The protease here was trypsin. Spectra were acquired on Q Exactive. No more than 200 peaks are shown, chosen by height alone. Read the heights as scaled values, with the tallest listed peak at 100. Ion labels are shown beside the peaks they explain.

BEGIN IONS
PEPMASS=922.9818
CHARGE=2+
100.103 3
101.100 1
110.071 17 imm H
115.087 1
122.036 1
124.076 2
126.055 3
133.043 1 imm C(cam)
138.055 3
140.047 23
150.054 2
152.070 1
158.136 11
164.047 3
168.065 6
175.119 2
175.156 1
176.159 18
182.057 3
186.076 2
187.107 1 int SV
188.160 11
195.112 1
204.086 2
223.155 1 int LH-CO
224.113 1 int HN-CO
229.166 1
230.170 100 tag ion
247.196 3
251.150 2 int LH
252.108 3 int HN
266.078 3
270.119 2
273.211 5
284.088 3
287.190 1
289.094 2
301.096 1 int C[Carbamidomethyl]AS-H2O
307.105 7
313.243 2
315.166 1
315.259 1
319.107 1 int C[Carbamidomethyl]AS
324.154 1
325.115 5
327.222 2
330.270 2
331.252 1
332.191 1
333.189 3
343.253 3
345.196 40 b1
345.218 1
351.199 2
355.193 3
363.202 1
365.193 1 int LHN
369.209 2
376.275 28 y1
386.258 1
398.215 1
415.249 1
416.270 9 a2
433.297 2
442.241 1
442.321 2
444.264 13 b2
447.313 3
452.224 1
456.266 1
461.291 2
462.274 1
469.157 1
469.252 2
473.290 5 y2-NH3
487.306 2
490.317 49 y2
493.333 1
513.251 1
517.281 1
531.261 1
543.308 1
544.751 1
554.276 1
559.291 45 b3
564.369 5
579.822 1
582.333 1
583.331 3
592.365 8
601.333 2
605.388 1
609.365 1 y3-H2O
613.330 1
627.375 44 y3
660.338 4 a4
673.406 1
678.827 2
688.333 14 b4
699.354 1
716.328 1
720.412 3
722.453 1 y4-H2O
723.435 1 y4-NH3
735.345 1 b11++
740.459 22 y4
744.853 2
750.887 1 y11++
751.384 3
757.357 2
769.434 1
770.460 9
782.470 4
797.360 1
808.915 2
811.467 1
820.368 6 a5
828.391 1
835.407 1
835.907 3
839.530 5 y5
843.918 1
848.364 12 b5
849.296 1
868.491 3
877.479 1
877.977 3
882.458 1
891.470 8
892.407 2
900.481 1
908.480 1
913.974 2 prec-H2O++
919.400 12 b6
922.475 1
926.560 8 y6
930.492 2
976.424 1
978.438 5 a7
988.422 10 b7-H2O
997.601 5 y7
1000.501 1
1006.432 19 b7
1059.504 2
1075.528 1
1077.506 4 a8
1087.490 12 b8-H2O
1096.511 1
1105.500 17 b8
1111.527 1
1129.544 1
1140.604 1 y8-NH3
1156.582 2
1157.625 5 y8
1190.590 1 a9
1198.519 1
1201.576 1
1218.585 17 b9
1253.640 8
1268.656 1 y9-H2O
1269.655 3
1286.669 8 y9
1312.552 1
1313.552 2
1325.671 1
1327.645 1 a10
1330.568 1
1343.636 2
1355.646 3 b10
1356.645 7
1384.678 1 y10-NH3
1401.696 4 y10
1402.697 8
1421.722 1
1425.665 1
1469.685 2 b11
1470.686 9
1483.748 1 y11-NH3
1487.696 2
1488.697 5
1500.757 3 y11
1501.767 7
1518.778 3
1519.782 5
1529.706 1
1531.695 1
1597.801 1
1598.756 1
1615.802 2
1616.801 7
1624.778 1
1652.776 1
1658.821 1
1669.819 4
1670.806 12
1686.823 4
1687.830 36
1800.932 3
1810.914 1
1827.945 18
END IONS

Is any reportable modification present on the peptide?
Yes. On the peptide: a TMT 6/10/11-plex tag on the N-terminus, carbamidomethylation on C5 and a TMT 6/10/11-plex tag on K12.

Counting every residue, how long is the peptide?
12 residues long.

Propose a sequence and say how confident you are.
[TMT6plex]-DVDEC[Carbamidomethyl]ASVLHNK[TMT6plex] [99%]

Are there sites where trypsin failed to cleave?
No.